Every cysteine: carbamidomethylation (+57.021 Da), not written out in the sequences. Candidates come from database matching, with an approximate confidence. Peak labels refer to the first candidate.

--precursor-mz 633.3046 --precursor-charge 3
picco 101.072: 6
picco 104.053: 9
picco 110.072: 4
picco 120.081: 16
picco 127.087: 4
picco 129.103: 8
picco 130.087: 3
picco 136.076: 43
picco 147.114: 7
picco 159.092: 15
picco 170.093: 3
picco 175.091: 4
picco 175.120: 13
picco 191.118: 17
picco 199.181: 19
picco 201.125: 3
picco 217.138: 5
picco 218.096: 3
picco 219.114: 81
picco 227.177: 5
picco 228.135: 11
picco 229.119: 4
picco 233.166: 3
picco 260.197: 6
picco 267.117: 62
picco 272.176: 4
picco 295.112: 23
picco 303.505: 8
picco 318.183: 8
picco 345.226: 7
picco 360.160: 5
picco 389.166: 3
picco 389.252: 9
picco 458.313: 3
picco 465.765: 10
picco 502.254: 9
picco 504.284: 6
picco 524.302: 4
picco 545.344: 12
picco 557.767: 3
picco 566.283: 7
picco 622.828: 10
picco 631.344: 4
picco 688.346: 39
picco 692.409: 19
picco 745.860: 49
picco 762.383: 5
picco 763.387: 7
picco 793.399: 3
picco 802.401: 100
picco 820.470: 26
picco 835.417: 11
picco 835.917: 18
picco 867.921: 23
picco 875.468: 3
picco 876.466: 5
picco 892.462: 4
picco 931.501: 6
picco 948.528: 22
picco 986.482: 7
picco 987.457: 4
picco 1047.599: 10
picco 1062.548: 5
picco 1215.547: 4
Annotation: {"101.07": "imm. Q", "104.05": "imm. M", "136.08": "imm. Y", "175.12": "y1", "201.13": "int. LD-28", "229.12": "int. LD", "267.12": "a2", "295.11": "b2", "360.16": "int. MLD", "389.25": "y3", "502.25": "y8(2+)", "504.28": "y4", "557.77": "y9-17(2+)", "566.28": "y9(2+)", "622.83": "y10(2+)", "688.35": "y11(2+)", "745.86": "y12(2+)", "793.40": "y13-18(2+)", "802.40": "y13(2+)", "867.92": "y14(2+)", "986.48": "y8-17"}
Matches:
- YMLDMIQPMRDDLTR | very high, 99%
PTMs: none
Chemical formula: C80H132N22O25S3
Theoretical neutral mass: 1896.8896 Da
Error: +1.2 ppm
Order not fixed by the main ion series: P8-D11, L13-T14

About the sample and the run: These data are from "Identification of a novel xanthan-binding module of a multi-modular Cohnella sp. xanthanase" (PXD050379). The sample was sourced from Cohnella sp. A xanthan-degrading Cohnella sp. isolate from spoiled food thickener was grown on LB, glucose mineral medium or xanthan mineral medium. Culture supernatant secretomes (three biological replicates per medium) were compared by label-free proteomics to find xanthan-induced enzymes, leading to the xanthanase CspXan9 and its novel CBM66 xanthan-binding module. Proteins were cut into peptides with trypsin. Acquisition: HCD on Q Exactive HF.